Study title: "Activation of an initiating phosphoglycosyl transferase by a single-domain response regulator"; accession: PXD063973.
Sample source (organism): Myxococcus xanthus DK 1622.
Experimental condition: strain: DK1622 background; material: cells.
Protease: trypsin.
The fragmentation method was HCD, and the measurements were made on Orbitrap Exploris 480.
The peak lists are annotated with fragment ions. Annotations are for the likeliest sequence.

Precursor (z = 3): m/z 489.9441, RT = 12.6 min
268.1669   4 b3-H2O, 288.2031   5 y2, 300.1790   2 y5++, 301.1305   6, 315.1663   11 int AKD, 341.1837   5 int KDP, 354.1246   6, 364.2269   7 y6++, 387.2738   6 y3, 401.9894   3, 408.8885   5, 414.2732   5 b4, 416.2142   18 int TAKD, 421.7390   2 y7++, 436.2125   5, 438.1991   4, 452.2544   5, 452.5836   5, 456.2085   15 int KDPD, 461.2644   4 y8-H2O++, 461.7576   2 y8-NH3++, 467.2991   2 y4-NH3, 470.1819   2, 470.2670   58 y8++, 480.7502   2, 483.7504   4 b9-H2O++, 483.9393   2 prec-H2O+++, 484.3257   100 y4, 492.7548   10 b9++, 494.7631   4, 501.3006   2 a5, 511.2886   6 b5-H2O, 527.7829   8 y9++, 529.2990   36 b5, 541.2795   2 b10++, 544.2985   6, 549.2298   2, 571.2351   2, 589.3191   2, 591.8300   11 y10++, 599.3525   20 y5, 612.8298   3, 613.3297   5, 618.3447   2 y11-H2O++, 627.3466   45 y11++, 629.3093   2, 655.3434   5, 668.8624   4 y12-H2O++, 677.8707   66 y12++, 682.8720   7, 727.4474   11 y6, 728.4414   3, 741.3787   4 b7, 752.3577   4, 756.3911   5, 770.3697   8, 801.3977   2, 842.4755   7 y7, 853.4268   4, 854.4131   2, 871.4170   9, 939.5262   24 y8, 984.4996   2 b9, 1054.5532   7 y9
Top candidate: ITAKDPDKDPVLR
Probability correct: 0.99
Alternatives: none in contention
Modified residues: none | Formula: C64H110N18O21 | Calculated monoisotopic mass: 1466.8093 Da | Precursor mass error: +0.8 ppm | Intensity explained: 81% | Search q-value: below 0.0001 | Protein match: Small ribosomal subunit protein uS4B (rpsD2, Q1CXF1) | Protein positions: 22-34 | Taxon: Myxococcus xanthus | Precursor neutral mass: 1466.810 Da | Order not shown by the fragments: L12-R13